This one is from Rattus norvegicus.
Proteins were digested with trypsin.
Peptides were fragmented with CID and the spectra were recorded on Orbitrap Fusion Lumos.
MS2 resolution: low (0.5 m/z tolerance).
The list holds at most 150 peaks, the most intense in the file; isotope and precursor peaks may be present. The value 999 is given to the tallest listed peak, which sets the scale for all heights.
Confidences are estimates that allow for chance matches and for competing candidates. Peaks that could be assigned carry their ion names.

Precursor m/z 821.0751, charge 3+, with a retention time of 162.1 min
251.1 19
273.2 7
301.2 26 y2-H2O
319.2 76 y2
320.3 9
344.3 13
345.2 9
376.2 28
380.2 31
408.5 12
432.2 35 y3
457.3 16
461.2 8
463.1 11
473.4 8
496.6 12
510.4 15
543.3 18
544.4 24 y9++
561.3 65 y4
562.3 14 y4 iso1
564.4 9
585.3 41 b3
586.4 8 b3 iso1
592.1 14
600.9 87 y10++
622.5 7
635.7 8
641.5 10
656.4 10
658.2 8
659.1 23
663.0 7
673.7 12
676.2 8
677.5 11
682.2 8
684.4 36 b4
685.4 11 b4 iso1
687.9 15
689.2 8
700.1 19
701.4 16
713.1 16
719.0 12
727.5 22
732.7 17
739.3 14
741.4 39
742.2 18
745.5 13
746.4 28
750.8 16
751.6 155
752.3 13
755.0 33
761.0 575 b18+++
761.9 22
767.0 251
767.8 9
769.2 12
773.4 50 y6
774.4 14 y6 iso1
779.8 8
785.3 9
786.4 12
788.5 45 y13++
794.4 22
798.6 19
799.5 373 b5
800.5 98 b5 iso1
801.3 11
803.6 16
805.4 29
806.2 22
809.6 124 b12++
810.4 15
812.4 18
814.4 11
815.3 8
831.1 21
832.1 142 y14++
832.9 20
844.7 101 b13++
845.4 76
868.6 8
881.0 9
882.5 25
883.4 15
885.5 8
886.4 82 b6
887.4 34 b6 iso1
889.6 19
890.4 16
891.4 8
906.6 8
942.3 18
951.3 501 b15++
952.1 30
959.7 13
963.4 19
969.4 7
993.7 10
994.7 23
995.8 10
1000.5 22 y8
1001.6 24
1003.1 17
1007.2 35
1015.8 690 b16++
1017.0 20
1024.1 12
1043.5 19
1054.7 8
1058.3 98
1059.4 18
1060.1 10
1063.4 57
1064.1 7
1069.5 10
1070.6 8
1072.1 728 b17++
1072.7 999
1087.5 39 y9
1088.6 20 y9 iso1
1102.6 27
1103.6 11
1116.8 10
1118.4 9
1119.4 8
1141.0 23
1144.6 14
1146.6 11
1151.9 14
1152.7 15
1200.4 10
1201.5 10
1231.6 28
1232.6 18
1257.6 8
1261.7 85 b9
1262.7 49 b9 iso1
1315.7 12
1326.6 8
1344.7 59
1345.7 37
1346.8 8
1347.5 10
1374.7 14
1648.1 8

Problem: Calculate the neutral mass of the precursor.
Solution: Take the m/z, subtract 1.00728, multiply what remains by 3, and you get 2460.203 Da.

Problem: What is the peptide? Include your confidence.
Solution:
#1 (tmt)-NIQVDSPYDISRAPDELHY (secure)

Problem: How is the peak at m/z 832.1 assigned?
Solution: Assignment for m/z 832.1: y14++, i.e. the last 14 residues (SPYDISRAPDELHY), charge 2+.